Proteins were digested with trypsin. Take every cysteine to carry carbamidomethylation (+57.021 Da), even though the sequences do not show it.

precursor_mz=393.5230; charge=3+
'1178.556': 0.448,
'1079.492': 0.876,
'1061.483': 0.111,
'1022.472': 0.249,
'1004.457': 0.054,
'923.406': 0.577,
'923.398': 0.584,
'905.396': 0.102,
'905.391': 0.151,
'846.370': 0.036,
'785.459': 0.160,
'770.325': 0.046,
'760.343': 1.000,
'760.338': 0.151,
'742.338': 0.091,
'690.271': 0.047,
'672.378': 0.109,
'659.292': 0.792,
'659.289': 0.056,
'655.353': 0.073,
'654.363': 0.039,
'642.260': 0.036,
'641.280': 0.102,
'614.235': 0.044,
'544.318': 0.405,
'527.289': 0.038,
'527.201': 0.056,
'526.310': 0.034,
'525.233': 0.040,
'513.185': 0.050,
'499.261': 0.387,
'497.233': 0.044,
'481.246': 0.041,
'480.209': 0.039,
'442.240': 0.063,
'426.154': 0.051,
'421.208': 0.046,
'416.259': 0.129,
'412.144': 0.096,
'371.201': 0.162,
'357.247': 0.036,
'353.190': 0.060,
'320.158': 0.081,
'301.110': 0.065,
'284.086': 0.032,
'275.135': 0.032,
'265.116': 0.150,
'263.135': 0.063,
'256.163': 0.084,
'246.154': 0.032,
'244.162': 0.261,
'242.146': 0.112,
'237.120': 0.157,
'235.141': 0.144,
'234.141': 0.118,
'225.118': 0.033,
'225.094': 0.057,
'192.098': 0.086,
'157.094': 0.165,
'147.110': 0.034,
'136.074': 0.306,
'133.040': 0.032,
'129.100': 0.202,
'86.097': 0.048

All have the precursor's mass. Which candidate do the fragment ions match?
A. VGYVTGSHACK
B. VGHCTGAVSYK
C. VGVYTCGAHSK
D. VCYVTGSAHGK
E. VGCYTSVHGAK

Selected: C, VGVYTCGAHSK. b and y ions that find a matching peak: 6 for A, 3 for B, 11 for C, 3 for D and 3 for E.

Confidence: confident, 99%
Explained peaks:
- a2, 129.100
- immonium Y, 136.074
- y1, 147.110
- y2, 234.141
- b3, 256.163
- int YT, 265.116
- int GVY, 320.158
- y3-H2O, 353.190
- y3, 371.201
- int GVYT, 421.208
- int CGAH, 426.154
- y4, 442.240
- y5-H2O, 481.246
- y5, 499.261
- y6-H2O, 641.280
- y6-NH3, 642.260
- y6, 659.292
- y7-H2O, 742.338
- y7, 760.343
- y8-H2O, 905.391
- y8, 923.406
- y9-H2O, 1004.457
- y9, 1022.472
- y10-H2O, 1061.483
- y10, 1079.492
- parent, 1178.556